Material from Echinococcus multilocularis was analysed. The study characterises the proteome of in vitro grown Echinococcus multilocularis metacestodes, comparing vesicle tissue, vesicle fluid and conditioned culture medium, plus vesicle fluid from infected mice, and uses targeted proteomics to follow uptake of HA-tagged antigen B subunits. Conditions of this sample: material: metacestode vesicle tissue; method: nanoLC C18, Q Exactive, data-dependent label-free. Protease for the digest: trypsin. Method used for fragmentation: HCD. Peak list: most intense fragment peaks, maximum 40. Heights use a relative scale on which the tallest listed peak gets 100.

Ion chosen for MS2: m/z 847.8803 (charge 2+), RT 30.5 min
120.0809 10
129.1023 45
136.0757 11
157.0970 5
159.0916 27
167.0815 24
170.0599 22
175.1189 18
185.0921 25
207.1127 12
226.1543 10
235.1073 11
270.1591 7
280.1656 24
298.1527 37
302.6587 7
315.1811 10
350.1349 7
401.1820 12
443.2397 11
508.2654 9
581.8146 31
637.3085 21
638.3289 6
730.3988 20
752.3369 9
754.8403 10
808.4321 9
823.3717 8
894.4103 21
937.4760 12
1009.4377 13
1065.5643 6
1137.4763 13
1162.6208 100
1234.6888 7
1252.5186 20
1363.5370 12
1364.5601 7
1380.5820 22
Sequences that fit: {"WKQDQDAADEWFR": 0.99}
Monoisotopic mass: 1693.7485 Da; Intensity explained: 38%; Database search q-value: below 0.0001; Taxon: Echinococcus multilocularis; Residues the ladder does not order: D4-Q5, W11-F12
Labelled peaks:
y1	175.1189
y3	508.2654
y4	637.3085
y5	752.3369
y6	823.3717
y7	894.4103
y8	1009.4377
y10	1252.5186
y11	1380.5820
y12^2+	754.8403
b2	315.1811
b3	443.2397
b6^2+	401.1820
b2-17	298.1527
immonium F	120.0809
immonium W	159.0916
Probable second peptide in the scan: YAPSIPKENFTALSR, 2+, precursor 847.44. Ions: b2 235.1073, y7 808.4321, y8 937.4760, y9 1065.5643, y10 1162.6208